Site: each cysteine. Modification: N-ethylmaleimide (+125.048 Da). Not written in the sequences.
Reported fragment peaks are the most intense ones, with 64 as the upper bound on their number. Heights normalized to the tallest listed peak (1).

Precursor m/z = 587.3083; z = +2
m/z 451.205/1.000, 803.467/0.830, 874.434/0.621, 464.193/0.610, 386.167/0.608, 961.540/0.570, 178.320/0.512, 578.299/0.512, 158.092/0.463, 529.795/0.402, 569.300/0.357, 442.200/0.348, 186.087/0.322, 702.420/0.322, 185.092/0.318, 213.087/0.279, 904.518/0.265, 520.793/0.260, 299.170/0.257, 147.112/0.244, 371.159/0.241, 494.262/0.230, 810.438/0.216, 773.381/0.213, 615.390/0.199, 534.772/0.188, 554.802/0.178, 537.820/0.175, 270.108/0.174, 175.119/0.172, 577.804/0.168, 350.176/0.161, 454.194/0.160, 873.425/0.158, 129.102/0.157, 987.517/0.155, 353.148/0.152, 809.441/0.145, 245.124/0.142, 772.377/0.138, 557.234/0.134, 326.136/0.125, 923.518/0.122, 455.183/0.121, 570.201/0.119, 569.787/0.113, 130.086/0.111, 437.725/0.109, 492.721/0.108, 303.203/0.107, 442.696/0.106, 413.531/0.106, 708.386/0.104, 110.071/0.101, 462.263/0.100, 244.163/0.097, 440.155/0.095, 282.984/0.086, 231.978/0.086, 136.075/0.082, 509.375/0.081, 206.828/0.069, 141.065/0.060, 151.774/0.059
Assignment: DPGTTSAQLGVK - confident
Modified residues: none | Calculated monoisotopic mass: 1172.6037 Da | Precursor error: -1.4 ppm | Share of listed intensity explained: 37% | Bond coverage: 8 of 11 | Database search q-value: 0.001
Annotated peaks: y1 +K at 147.11, y3 +GV at 303.20, y6 +AQL at 615.39, y7 +S at 702.42, y8 +T at 803.47, y9 +T at 904.52, y10 +G at 961.54, y11++ +P at 529.80, b2 +DP at 213.09, b3 +G at 270.11, b4 +T at 371.16, y1-H2O at 129.10, y1-NH3 at 130.09, y11-H2O++ at 520.79, b4-H2O at 353.15, b5-H2O at 454.19, a2 at 185.09, precursor-H2O++ at 578.30, internal QLG at 299.17

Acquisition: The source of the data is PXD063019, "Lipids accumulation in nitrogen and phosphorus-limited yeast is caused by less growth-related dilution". The study's record names Yarrowia lipolytica and Rhodotorula toruloides. Sample conditions: strain: IFO0880; material: cells; method: label-free data-dependent acquisition, Orbitrap Fusion Lumos. Enzyme: trypsin. Acquired with HCD fragmentation.